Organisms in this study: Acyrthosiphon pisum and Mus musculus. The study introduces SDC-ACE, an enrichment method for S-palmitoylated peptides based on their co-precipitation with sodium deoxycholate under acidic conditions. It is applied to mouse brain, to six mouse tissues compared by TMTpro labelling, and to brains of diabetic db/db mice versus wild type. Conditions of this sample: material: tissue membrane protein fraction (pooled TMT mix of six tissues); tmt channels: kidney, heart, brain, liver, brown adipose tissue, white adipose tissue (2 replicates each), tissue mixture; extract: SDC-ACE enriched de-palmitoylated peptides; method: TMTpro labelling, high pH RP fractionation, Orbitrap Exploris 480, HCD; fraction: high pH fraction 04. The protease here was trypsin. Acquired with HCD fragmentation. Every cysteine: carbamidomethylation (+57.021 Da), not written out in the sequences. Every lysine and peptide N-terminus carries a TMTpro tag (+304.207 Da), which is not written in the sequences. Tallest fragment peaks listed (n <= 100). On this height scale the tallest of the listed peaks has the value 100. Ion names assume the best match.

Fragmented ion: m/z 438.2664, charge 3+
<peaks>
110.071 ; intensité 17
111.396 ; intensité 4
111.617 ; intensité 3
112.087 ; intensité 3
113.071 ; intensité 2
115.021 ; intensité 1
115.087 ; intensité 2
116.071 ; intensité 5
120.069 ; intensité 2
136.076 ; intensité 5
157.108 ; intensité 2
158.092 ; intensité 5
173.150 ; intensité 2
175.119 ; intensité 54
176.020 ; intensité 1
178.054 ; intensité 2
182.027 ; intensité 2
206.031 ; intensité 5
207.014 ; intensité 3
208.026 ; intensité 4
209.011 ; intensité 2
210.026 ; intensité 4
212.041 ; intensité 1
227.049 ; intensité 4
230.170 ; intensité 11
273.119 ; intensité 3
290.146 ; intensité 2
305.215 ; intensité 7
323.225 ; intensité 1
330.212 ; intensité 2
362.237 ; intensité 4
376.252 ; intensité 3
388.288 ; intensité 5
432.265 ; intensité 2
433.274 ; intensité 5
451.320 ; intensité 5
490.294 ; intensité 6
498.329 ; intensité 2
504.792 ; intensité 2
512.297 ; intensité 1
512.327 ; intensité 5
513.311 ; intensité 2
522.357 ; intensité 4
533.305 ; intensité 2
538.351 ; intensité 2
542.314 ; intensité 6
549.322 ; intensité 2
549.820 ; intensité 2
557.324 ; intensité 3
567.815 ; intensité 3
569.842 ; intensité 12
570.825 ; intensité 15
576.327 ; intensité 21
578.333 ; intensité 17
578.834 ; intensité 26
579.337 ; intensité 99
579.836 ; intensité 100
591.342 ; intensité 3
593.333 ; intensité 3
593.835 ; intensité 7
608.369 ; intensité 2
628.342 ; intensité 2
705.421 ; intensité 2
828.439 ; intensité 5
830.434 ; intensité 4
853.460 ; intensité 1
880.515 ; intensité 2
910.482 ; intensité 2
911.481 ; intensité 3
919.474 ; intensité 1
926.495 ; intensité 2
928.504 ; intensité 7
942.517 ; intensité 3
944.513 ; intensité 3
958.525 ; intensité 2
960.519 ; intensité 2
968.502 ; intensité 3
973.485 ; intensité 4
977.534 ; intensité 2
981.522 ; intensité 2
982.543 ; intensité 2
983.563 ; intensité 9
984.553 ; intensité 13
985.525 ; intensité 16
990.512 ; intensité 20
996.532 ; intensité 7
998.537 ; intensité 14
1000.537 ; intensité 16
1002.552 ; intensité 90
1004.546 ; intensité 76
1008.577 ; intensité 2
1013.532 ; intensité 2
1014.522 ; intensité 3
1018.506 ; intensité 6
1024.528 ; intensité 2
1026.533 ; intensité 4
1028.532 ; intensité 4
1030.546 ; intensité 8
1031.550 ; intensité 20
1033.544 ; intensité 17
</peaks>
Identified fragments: 112.087: imm R-NH3; 157.108: y(1)-H2O; 158.092: y(1)-NH3; 175.119: y(1); 273.119: y(2)-NH3; 290.146: y(2); 305.215: whole tag; 362.237: b(1); 432.265: parent-H2O³⁺; 433.274: b(2); 490.294: b(3); 512.327: b(5)²⁺; 569.842: b(6)²⁺; 591.342: b(4); 705.421: y(3)-NH3; 880.515: y(5)
Candidate: GAGTKDR
ID confidence: 90%
Mods: only the fixed ones
Chemical formula: C43[13C]14H99N13[15N]4O17
Explained intensity: 13%
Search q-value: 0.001
Species: Mus musculus
Observed mass: 1311.777 Da